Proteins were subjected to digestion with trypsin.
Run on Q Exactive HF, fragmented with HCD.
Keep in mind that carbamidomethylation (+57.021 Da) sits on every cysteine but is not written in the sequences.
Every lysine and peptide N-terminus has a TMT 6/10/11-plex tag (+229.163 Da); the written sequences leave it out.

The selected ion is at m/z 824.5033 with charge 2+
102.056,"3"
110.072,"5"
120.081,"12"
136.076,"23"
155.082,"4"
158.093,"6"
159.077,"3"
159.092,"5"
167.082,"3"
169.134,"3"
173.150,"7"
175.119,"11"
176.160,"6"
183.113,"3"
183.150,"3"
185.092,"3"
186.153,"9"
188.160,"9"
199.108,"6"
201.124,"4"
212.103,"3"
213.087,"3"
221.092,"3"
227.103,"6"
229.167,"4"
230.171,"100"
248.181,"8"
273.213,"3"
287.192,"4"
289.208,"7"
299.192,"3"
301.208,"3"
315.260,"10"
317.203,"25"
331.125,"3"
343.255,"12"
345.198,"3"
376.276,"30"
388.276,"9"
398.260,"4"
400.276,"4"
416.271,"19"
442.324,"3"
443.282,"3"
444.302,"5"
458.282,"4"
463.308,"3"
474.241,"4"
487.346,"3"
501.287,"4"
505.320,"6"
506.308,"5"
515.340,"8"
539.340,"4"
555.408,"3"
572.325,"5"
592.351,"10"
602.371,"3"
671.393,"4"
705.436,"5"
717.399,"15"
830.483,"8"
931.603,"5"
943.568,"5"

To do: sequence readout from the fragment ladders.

Taking the precursor at m/z 824.5033 with its charge of 2+, we get a neutral mass of 1646.992 Da.

Series: y; read from: C-terminus; start: water plus a proton (19.018):
y1 376.276: +357.258 = K(+229.16)
y2 505.320: +129.044 = E
y3 592.351: +87.031 = S
y4 705.436: +113.085 = L/I
y6 931.603: +226.167 = a gap consistent with L/I + L/I
What is left from the last y ion to MH+: 716.40 = a gap that this step does not resolve

b ions in order from the N-terminus, measured from a proton (1.007):
b1 317.203: +316.196 = S with the terminal +229.16
b2 416.271: +99.068 = V
b3 515.340: +99.069 = V
b4 602.371: +87.031 = S
b5 717.399: +115.028 = D
b6 830.483: +113.084 = L/I
b7 943.568: +113.085 = L/I

The matched peptide is SVVSDLLLSEK, calculated mass 1646.986 Da. These steps cannot tell L from I.

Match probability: 99%
Assigned peaks:
ion	m/z
y1 +K	376.276
y2 +E	505.320
y3 +S	592.351
y4 +L	705.436
y6 +LL	931.603
b1 +S	317.203
b2 +V	416.271
b3 +V	515.340
b4 +S	602.371
b5 +D	717.399
b6 +L	830.483
b7 +L	943.568
b2-H2O	398.260
a1	289.208
a2	388.276
a3	487.346
imm E	102.056
tag ion	230.171